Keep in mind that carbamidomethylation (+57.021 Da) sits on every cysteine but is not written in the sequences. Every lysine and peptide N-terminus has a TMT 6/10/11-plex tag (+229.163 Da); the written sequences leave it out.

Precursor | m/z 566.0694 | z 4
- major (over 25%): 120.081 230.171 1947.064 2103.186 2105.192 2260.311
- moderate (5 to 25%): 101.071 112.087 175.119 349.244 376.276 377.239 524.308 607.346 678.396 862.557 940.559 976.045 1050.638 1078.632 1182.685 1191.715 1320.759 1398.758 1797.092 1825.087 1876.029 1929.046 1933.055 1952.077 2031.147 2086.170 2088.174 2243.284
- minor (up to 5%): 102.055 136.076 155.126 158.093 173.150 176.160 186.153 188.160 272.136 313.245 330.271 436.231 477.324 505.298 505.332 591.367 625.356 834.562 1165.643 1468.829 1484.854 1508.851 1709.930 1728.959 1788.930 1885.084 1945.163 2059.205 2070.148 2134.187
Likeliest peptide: FFTQPDKNFSNTK
Confidence: probable
Modified residues: only the fixed ones; Molecular formula: C96[13C]12H164N21[15N]3O28; Monoisotopic mass: 2260.2461 Da; Precursor mass error: +1.1 ppm; Share of listed intensity explained: 23%; Cleavages seen: 8 of 12; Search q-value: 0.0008; Protein match: Sister chromatid cohesion protein PDS5 homolog B (PDS5B, Q9NTI5); Position in protein: 1097-1109; Organism: Homo sapiens; Order not fixed by the main ion series: P5-F9
Interpreted peaks: 230.171 cleaved tag, 120.081 imm F, 377.239 b1, 524.308 b2, 607.346 b3-H2O, 376.276 y1, 101.071 imm Q, 678.396 y4, 349.244 a1, 1508.851 y9, 625.356 b3, 591.367 y3, 477.324 y2

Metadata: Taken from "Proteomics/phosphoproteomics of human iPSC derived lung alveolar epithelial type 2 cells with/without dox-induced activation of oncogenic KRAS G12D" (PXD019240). This one is from Homo sapiens. Experimental condition: strain: iPSC line with NKX2-1 GFP and SFTPC tdTomato reporters; material: iPSC-derived alveolar epithelial type 2 cells; genotype: doxycycline-inducible KRAS G12D in AAVS1; extract: whole proteome; tmt mix: doxycycline vs vehicle. Cleaved with trypsin. MS used: Q Exactive HF-X. Multiply charged fragments may be listed at their singly charged m/z, since the data were charge-deconvoluted.